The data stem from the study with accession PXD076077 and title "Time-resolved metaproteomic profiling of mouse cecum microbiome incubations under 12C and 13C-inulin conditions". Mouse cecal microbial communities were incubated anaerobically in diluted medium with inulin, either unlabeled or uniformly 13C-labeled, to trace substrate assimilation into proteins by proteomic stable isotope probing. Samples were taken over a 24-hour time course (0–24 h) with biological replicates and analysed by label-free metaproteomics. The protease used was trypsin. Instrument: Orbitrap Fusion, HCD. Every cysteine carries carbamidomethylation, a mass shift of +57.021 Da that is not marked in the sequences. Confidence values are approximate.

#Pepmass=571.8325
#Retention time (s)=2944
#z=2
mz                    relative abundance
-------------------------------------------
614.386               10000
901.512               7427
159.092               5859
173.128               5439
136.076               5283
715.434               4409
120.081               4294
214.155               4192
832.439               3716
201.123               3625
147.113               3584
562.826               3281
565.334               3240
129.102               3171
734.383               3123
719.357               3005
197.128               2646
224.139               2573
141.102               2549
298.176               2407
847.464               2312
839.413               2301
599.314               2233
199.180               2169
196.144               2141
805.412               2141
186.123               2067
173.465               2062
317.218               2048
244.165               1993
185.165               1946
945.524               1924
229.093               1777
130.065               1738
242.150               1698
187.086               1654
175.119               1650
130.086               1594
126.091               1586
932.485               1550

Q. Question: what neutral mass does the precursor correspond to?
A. It is 1141.650 Da, since (m/z − 1.00728) × 2 gives that value.

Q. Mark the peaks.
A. 614.386 = y6; 901.512 = y8; 159.092 = imm(W); 715.434 = y7; 214.155 = a2; 147.113 = y1; 562.826 = prec-H2O(2+); 129.102 = y1-H2O; 224.139 = b2-H2O; 298.176 = int. PTV; 317.218 = y3; 242.150 = b2; 130.086 = y1-NH3

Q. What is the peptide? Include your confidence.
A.
1. QLWTPTVGLK - confident

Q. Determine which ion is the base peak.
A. At m/z 614.386: y6, corresponding to the last 6 residues (PTVGLK), charge 1+.

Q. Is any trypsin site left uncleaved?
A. No missed sites.

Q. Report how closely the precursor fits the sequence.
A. Calculated m/z: 571.8320; error: +0.8 ppm.

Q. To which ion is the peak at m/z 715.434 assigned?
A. m/z 715.434 = y7; the last 7 residues (TPTVGLK), charge 1+.